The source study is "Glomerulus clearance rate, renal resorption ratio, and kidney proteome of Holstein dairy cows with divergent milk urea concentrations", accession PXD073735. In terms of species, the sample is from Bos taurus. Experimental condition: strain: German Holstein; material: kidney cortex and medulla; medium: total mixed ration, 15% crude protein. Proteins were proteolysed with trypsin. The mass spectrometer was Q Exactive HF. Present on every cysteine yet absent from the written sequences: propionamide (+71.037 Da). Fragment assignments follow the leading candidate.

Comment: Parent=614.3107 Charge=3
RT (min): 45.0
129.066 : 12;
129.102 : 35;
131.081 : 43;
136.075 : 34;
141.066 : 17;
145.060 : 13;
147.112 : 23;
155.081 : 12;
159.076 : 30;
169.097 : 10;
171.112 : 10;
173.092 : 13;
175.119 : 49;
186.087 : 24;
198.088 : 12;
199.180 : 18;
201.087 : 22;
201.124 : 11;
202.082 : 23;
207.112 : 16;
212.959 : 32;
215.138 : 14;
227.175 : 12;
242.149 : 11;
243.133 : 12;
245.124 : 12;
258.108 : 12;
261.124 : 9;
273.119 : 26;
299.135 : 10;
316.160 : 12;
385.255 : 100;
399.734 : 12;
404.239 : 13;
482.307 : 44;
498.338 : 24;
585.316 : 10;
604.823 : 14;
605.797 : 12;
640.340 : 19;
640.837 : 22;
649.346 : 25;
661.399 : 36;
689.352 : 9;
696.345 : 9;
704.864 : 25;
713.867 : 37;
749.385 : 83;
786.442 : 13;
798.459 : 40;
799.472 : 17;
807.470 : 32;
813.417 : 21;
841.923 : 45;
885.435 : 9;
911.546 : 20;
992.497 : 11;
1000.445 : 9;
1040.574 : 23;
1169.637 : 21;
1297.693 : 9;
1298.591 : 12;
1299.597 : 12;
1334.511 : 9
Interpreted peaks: 175.119 -> y1, 385.255 -> y3, 498.338 -> y4, 661.399 -> y5, 798.459 -> y6, 399.734 -> y6^2+, 911.546 -> y7, 1040.574 -> y8, 1169.637 -> y9, 585.316 -> y9^2+, 1297.693 -> y10, 649.346 -> y10^2+, 713.867 -> y11^2+, 749.385 -> y12^2+, 813.417 -> y14^2+, 841.923 -> y15^2+, 885.435 -> y16^2+, 159.076 -> b2, 273.119 -> b4, 640.340 -> y10-18^2+, 640.837 -> y10-17^2+, 704.864 -> y11-18^2+, 141.066 -> b2-18, 198.088 -> b3-18, 131.081 -> a2, 245.124 -> a4, 129.066 -> GA internal, 145.060 -> SG internal, 173.092 -> AE-28 internal, 186.087 -> GGA internal, 201.087 -> AE internal, 202.082 -> SGG internal, 215.138 -> EL-28 internal, 243.133 -> EL internal, 258.108 -> EQ internal, 136.075 -> Imm-Y
Candidate: ASGGAAEQEELHYIPIR
Estimated confidence: firm
Not ruled out: none
Mods: none; Chemical formula: C80H125N23O27; Precursor mass error: -0.7 ppm; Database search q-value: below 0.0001; Protein's organism: Bos taurus; Neutral mass: 1839.910 Da; Order taken from the database: P15-I16